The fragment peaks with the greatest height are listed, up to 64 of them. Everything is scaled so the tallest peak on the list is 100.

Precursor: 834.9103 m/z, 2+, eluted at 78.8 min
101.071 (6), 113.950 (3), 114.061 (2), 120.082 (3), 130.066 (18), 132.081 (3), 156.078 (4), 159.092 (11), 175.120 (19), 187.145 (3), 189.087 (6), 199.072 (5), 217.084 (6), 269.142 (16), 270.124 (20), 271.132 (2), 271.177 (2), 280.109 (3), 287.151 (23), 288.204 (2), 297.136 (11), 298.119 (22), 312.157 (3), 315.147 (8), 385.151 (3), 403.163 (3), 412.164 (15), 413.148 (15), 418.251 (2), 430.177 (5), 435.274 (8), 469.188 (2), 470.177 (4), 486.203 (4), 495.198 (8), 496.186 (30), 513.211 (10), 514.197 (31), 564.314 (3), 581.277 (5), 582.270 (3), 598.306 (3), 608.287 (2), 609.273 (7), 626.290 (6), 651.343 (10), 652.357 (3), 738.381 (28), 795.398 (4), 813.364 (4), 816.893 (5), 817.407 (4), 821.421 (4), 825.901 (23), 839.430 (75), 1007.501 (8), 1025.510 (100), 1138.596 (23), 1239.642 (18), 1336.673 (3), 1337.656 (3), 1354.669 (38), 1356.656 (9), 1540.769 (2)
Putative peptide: QWDTLWTSSEFIR
Probability: 99%
Next best: -
Modifications: none
Chemical formula: C77H109N19O23
Explained intensity: 76%
Source protein: D-arabinono-1,4-lactone oxidase (ALO1, P54783)
Protein positions: 211-223
Taxon: Saccharomyces cerevisiae
Peak labels: y(8) (1025.510), y(7) (839.430), y(11) (1354.669), b(4)-NH3 (514.197), y(6) (738.381), y(9) (1138.596), a(2) (287.151), precursor-H2O^2+ (825.901), b(2)-NH3 (298.119), y(1) (175.120), y(10) (1239.642), b(3)-NH3 (413.148), b(3)-H2O (412.164), immonium W (159.092), b(2)-H2O (297.136), y(5) (651.343), b(4)-H2O (513.211), y(3) (435.274), y(8)-H2O (1007.501), b(2) (315.147), TS internal (189.087), a(1) (101.071), b(5)-H2O (626.290), DT internal (217.084), b(3) (430.177), DT-H2O internal (199.072), b(6)-NH3 (813.364), y(7)-H2O (821.421), WDT internal (403.163), y(4) (564.314), WDT-H2O internal (385.151), immonium F (120.082), y(2) (288.204), y(2)-NH3 (271.177), y(3)-NH3 (418.251)

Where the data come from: This sample is of Saccharomyces cerevisiae origin. Digest: trypsin. Fragmentation = HCD.